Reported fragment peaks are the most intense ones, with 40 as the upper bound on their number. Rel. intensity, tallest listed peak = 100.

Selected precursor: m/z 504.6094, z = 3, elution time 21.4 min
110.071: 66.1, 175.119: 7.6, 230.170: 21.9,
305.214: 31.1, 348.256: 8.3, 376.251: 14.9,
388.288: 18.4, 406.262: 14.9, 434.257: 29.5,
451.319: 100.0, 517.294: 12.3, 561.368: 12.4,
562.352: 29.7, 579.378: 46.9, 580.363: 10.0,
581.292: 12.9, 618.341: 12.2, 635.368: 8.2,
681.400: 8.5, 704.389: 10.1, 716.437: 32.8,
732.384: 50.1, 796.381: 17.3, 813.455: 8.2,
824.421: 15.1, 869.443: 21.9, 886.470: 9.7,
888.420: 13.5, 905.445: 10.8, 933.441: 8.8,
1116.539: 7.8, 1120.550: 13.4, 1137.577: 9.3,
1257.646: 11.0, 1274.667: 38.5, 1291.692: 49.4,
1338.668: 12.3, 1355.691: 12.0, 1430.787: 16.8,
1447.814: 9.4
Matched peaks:
  451.319 y(1) +K[+304.2071]
  579.378 y(2) +Q
  716.437 y(3) +H
  434.257 b(1) +[+304.2071]-E
  581.292 b(2) +M[+15.9949]
  796.381 b(4) +TN
  933.441 b(5) +H
  561.368 y(2)-H2O
  562.352 y(2)-NH3
  813.455 y(4)-NH3
  517.294 b(2)-CH4SO
  618.341 b(3)-CH4SO
  732.384 b(4)-CH4SO
  869.443 b(5)-CH4SO
  406.262 a(1)
  905.445 a(5)
  110.071 Imm-H
  305.214 whole tag
Proposed peptide: [+304.2071]-EM[+15.9949]TNHQK[+304.2071] (99%)
Modified residues: a TMTpro tag on the N-terminus, oxidation on M2 and a TMTpro tag on K7; Molecular formula: C51[13C]14H108N14[15N]4O20S; Calculated monoisotopic mass: 1510.8059 Da; Taxon: Mus musculus; Order taken from the database: T3-N4

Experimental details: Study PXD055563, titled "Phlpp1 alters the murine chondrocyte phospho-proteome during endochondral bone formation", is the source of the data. Sample: Mus musculus. Conditions of this sample: material: chondrocytes; extract: total protein (unenriched); fraction: 10. The proteins underwent trypsin digestion. Acquisition was done on Orbitrap Fusion Lumos.